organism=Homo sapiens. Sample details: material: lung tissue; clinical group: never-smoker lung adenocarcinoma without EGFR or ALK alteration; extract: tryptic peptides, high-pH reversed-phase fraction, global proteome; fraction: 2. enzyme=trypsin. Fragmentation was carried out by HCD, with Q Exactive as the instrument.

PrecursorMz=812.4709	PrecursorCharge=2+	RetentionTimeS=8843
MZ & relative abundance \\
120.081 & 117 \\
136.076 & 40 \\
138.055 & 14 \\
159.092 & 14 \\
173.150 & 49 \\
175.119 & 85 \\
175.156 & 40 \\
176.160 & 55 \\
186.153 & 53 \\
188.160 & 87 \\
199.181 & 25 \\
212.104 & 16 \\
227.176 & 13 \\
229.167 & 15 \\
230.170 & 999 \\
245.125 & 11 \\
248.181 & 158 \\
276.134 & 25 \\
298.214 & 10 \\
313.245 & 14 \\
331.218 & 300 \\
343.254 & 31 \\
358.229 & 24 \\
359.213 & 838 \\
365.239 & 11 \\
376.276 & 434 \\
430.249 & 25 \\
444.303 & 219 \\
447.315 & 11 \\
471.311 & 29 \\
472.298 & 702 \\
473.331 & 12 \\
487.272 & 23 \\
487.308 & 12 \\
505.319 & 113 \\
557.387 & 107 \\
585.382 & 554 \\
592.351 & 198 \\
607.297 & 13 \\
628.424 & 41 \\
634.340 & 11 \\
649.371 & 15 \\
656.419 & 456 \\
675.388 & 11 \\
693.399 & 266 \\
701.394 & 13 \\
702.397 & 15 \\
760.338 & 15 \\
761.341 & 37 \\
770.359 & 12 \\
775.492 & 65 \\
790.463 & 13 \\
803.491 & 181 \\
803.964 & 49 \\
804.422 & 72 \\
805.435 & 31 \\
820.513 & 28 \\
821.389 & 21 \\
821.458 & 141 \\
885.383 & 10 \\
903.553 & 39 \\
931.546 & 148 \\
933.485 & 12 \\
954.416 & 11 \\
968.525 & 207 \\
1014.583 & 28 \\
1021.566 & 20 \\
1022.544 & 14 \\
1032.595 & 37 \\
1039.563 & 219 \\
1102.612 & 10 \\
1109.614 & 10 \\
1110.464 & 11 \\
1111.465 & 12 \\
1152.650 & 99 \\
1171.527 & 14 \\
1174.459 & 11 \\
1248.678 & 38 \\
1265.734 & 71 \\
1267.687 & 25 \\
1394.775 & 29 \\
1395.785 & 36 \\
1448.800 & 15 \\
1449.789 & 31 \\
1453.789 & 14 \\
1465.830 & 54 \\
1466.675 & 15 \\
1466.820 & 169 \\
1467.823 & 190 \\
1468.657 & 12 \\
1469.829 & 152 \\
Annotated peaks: {"120.08": "imm F", "199.18": "LL-CO internal", "227.18": "LL internal", "230.17": "intact tag", "276.13": "FQ internal", "298.21": "LLA internal", "331.22": "a1", "359.21": "b1", "376.28": "y1", "444.30": "a2", "472.30": "b2", "487.31": "y2-H2O", "505.32": "y2", "557.39": "a3", "585.38": "b3", "592.35": "y3", "628.42": "a4", "656.42": "b4", "675.39": "y4-H2O", "693.40": "y4", "775.49": "a5", "803.49": "b5", "803.96": "prec-NH3^2", "821.46": "y5", "903.55": "a6", "931.55": "b6", "968.53": "y6", "1014.58": "b7-H2O", "1022.54": "y7-NH3", "1032.60": "b7", "1039.56": "y7", "1152.65": "y8", "1248.68": "b9", "1265.73": "y9"}
Proposed peptide: (+229.16)-ELLAFQTSEK(+229.16)
Conf.: almost certain
Chemical formula: C68[13C]8H124N14[15N]2O22
Intensity explained: 77%
Bonds covered: 9 of 9
Observed mass: 1622.927 Da